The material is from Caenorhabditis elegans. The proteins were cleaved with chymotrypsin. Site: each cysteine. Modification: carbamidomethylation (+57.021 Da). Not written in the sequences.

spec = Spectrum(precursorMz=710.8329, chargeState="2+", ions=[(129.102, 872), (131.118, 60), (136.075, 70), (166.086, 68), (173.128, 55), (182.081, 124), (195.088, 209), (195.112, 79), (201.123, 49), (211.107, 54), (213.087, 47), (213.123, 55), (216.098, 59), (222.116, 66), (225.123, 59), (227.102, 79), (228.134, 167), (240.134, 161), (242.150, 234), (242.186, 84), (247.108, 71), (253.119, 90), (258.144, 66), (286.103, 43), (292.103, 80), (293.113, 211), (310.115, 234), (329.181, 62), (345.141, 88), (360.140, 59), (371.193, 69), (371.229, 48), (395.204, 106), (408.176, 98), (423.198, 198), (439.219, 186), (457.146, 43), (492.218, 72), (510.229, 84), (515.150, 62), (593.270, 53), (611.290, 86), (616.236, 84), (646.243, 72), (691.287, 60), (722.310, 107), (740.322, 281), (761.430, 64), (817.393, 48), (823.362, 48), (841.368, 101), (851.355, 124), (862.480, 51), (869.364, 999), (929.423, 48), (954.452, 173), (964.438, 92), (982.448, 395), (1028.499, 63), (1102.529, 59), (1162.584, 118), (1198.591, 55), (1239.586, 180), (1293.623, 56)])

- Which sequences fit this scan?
  1) HGDISTEEIKEY - very high, 99%

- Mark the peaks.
  136.075 Imm-Y, 173.128 internal IS-28, 182.081 y(1), 195.088 b(2), 201.123 internal IS, 240.134 internal KE-18, 242.186 internal IK, 258.144 internal KE, 292.103 b(3)-18, 293.113 y(2)-18, 310.115 b(3), 360.140 internal TEE, 371.229 internal EIK, 395.204 a(4), 423.198 b(4), 439.219 y(3), 492.218 b(5)-18, 510.229 b(5), 593.270 b(6)-18, 722.310 b(7)-18, 740.322 b(7), 841.368 a(8), 851.355 b(8)-18, 869.364 b(8), 954.452 a(9), 964.438 b(9)-18, 982.448 b(9), 1239.586 b(11)

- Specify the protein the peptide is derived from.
  RRM domain-containing protein (melo-1, Q9U202), residues 58 to 69.

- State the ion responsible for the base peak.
  The peak at m/z 869.364 comes from b(8), that is, the first 8 residues (HGDISTEE), charge 1+.

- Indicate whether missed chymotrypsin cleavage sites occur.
  Zero missed sites.